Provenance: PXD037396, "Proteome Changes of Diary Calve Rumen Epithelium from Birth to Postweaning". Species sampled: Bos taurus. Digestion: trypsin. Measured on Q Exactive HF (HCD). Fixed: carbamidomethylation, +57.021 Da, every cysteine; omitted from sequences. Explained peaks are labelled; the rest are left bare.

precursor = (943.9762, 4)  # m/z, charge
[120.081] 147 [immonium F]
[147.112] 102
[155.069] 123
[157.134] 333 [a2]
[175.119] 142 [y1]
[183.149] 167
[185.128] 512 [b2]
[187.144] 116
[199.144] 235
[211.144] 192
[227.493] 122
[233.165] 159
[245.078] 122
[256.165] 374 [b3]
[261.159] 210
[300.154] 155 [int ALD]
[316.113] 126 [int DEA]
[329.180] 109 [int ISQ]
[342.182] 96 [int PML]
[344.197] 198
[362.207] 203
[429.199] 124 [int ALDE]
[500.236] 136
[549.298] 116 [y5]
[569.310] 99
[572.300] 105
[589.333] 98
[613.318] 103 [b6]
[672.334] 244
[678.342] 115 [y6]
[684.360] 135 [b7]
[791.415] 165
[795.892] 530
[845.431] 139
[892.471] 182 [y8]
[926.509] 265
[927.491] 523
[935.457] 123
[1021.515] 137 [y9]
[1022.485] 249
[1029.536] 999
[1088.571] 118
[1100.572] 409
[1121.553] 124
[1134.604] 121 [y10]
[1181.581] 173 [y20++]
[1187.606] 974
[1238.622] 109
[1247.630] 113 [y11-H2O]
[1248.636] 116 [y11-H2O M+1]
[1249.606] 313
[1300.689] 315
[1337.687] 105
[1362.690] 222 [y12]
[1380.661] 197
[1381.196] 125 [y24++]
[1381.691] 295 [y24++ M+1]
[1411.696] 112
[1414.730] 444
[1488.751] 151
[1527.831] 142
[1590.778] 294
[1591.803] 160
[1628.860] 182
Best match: ALALDEAISQSAQITEFHDKIEPMLETLESLSSR (confidence 90%)
Modifications: none | Theoretical neutral mass: 3771.8877 Da | Precursor mass error: -3.2 ppm | Intensity explained: 29% | From protein: Microtubule actin crosslinking factor 1 (MACF1, A0AAA9S484) | Taxon: Bos taurus